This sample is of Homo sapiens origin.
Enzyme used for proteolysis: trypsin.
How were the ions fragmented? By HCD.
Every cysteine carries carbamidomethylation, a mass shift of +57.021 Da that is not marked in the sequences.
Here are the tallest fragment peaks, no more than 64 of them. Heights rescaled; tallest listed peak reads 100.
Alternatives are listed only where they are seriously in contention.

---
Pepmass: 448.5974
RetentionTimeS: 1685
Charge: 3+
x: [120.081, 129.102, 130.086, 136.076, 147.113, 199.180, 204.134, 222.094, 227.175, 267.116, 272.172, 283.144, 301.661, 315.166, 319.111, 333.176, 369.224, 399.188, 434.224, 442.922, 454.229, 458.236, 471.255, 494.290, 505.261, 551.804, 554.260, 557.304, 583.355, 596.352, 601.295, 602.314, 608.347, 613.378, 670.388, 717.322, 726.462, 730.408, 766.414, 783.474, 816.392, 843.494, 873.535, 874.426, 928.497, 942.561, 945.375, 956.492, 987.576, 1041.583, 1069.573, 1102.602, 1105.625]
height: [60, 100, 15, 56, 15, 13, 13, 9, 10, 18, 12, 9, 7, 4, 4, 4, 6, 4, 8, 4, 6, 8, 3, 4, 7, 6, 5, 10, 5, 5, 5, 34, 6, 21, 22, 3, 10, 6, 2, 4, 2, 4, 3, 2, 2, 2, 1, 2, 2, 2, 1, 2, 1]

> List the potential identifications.
KLDNFINRPVK - 0.99

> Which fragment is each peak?
120.08 is immonium F; 129.10 is y1-H2O; 130.09 is y1-NH3; 147.11 is y1; 442.92 is precursor-NH3 3+; 454.23 is b4-NH3; 471.26 is b4; 494.29 is y8 2+; 551.80 is y9 2+; 596.35 is y5-NH3; 601.30 is b5-NH3; 608.35 is y10 2+; 613.38 is y5; 726.46 is y6; 873.54 is y7; 987.58 is y8; 1102.60 is y9

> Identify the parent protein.
Bifunctional ligase/repressor BirA (birA, P06709, Escherichia coli), residues 267 to 277.

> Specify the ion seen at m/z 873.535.
The signal at m/z 873.535 corresponds to y7, namely the last 7 residues (FINRPVK), charge 1+.

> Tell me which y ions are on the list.
y1, y5, y6, y7, y8, y9 and y10.

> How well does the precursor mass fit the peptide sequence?
The calculated m/z equals 448.5980; accordingly, the error equals -1.3 ppm.